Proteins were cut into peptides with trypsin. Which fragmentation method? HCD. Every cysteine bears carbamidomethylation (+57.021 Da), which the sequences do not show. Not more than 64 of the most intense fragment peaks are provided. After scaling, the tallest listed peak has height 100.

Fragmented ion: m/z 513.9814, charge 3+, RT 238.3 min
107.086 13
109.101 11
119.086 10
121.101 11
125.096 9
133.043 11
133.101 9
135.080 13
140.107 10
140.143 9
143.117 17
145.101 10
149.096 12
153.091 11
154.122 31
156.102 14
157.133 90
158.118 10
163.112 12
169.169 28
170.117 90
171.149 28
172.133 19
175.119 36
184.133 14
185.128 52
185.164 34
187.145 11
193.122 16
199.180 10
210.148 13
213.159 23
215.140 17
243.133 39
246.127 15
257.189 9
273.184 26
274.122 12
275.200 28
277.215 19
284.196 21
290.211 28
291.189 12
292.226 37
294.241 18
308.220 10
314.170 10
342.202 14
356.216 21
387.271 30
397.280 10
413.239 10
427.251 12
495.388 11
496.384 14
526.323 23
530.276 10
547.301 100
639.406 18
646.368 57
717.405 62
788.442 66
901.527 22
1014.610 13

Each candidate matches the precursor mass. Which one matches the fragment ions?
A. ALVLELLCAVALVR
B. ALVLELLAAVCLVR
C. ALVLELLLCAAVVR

Final answer: B, ALVLELLAAVCLVR.

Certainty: 0.99
Fragment matches: 133.043 -> imm. C(cam) | 157.133 -> a2 | 175.119 -> y1 | 185.128 -> b2 | 185.164 -> int(LV-CO) | 213.159 -> int(LV) | 215.140 -> int(LE-CO) | 243.133 -> int(LE) | 246.127 -> int(CL-CO) | 274.122 -> int(CL) | 284.196 -> b3 | 342.202 -> int(VLE) | 356.216 -> int(LEL) | 387.271 -> y3 | 397.280 -> b4 | 427.251 -> int(ELLA) | 526.323 -> b5 | 530.276 -> y4-NH3 | 547.301 -> y4 | 639.406 -> b6 | 646.368 -> y5 | 717.405 -> y6 | 788.442 -> y7 | 901.527 -> y8 | 1014.610 -> y9